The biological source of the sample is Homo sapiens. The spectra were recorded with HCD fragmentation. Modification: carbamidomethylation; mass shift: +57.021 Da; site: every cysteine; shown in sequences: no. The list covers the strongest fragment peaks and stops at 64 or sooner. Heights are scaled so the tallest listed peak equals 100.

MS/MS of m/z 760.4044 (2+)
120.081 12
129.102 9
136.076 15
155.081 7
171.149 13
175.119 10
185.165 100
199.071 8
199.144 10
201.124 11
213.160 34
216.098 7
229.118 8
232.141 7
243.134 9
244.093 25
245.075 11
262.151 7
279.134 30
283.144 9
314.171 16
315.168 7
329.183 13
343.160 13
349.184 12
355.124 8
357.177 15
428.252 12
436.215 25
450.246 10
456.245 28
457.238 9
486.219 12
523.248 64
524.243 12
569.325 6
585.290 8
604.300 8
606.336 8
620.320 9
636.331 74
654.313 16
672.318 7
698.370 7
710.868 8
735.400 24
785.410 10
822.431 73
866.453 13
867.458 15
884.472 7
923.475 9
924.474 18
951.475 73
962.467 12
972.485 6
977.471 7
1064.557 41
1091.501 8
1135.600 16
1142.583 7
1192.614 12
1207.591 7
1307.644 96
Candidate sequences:
* VIN(+0.98)GALESVLSSSSR 99%
Intensity explained: 68%; Protein: Amyloid beta precursor protein binding family B member 1 (APBB1, O00213); Protein positions: 561-575; Taxon: Homo sapiens
Peaks accounted for:
120.081 12 n/a
129.102 9 n/a
136.076 15 n/a
155.081 7 n/a
171.149 13 n/a
175.119 10 y1
185.165 100 a2
199.071 8 n/a
199.144 10 n/a
201.124 11 internal LS
213.160 34 b2
216.098 7 n/a
229.118 8 internal IN(+0.98)
232.141 7 n/a
243.134 9 internal LE
244.093 25 internal N(+0.98)GA
245.075 11 n/a
262.151 7 y2
279.134 30 n/a
283.144 9 n/a
314.171 16 internal ALE
315.168 7 n/a
329.183 13 n/a
343.160 13 n/a
349.184 12 y3
355.124 8 n/a
357.177 15 internal IN(+0.98)GA
428.252 12 a5
436.215 25 y4
450.246 10 n/a
456.245 28 b5
457.238 9 n/a
486.219 12 n/a
523.248 64 y5
524.243 12 n/a
569.325 6 b6
585.290 8 n/a
604.300 8 n/a
606.336 8 n/a
620.320 9 n/a
636.331 74 y6
654.313 16 n/a
672.318 7 n/a
698.370 7 b7
710.868 8 y14++
735.400 24 y7
785.410 10 b8
822.431 73 y8
866.453 13 n/a
867.458 15 n/a
884.472 7 b9
923.475 9 n/a
924.474 18 n/a
951.475 73 y9
962.467 12 n/a
972.485 6 n/a
977.471 7 n/a
1064.557 41 y10
1091.501 8 n/a
1135.600 16 y11
1142.583 7 n/a
1192.614 12 y12
1207.591 7 n/a
1307.644 96 y13